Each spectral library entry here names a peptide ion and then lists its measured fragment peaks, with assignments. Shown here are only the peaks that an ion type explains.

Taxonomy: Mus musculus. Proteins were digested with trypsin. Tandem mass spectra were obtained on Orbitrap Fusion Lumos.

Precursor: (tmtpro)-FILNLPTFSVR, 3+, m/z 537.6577
933.515:8.0 "y8"
905.578:3.0 "b5"
819.473:5.5 "y7"
792.494:48.0 "b4"
764.500:7.1 "a4"
706.389:100.0 "y6"
689.364:4.6 "y6-NH3"
688.378:8.1 "y6-H2O"
678.452:33.9 "b3"
650.457:2.8 "a3"
609.336:24.9 "y5"
591.326:1.7 "y5-H2O"
565.368:59.1 "b2"
508.288:13.8 "y4"
491.262:2.3 "y4-NH3"
452.283:43.5 "b1"
433.209:3.3 "internal PTFS"
424.288:7.1 "a1"
361.220:4.5 "y3"
305.215:4.0 "cleaved tag"
257.161:2.5 "y2-NH3"
228.134:4.7 "internal LN"
200.139:2.4 "internal LN-CO"
199.108:4.0 "internal PT"
181.097:3.0 "internal PT-H2O"
175.119:8.1 "y1"
171.113:3.8 "internal PT-CO"
120.081:2.9 "immonium F"
ID confidence: 99%